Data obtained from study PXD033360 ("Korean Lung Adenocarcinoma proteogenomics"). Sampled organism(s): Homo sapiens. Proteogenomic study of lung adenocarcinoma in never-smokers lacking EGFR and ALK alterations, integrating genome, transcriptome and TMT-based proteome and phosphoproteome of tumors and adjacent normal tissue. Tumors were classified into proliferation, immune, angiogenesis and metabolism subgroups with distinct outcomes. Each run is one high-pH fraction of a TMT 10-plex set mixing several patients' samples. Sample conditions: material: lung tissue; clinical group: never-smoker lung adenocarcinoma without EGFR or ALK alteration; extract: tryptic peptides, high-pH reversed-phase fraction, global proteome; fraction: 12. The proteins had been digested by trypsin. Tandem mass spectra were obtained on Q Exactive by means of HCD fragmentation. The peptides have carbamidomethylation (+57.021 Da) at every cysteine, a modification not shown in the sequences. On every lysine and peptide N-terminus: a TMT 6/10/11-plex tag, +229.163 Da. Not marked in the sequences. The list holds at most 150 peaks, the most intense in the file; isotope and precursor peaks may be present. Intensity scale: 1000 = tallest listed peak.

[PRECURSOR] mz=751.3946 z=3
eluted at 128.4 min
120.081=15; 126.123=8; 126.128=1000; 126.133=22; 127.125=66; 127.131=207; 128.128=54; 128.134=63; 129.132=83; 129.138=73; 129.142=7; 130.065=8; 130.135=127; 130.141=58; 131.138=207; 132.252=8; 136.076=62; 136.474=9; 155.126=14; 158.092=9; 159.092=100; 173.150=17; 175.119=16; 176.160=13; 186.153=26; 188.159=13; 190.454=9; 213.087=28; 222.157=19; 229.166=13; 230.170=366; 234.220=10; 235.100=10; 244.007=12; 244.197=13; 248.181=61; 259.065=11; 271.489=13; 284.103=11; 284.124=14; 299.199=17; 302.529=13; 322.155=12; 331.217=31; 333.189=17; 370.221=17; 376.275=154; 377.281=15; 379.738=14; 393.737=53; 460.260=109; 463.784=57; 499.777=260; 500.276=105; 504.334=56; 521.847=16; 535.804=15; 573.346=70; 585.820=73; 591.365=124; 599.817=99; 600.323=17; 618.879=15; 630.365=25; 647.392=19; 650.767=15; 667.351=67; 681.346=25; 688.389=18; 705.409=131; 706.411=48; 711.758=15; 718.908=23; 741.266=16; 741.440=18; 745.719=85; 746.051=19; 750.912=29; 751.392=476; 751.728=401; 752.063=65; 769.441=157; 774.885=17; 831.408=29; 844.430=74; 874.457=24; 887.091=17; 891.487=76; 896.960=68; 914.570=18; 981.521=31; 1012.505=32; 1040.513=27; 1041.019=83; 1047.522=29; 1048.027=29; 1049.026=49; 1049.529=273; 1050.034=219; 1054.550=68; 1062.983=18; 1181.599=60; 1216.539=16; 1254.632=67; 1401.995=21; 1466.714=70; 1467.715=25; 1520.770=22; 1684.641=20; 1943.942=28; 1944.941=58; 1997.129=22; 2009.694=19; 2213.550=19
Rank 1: TELGRPDAEYWNSQK
Conf.: 0.99
Theoretical neutral mass: 2251.1639 Da; Mass error: -0.9 ppm; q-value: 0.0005; Stretches of unproven order: P6-D7, A8-E9
Peak annotations: tag reporter 126.123, tag reporter 126.128, tag reporter 126.133, tag reporter 127.125, tag reporter 127.131, tag reporter 128.128, tag reporter 128.134, tag reporter 129.132, tag reporter 129.138, tag reporter 129.142, tag reporter 130.135, tag reporter 130.141, tag reporter 131.138, Imm-Y 136.076, Imm-W 159.092, internal-PD 213.087, intact tag 230.170, internal-PDA 284.124, b(1) 331.217, y(1) 376.275, y(1)+i 377.281, b(5)^2 393.737, b(2) 460.260, b(7)^2 499.777, b(7)^2+i 500.276, y(2) 504.334, b(3) 573.346, y(3) 591.365, b(9)^2 599.817, b(9)^2+i 600.323, b(4) 630.365, b(10)^2 681.346, y(4)-NH3 688.389, y(4) 705.409, y(4)+i 706.411, parent-NH3^3 745.719, parent-NH3^3+i 746.051, parent^3 751.392, parent^3+i 751.728, parent^3+2i 752.063, b(5)-NH3 769.441, b(12)^2 831.408, y(5)-NH3 874.457, y(5) 891.487, y(13)^2 896.960, b(7)-NH3 981.521, y(6) 1054.550, b(9)-NH3 1181.599, y(8) 1254.632, y(10) 1466.714, y(10)+i 1467.715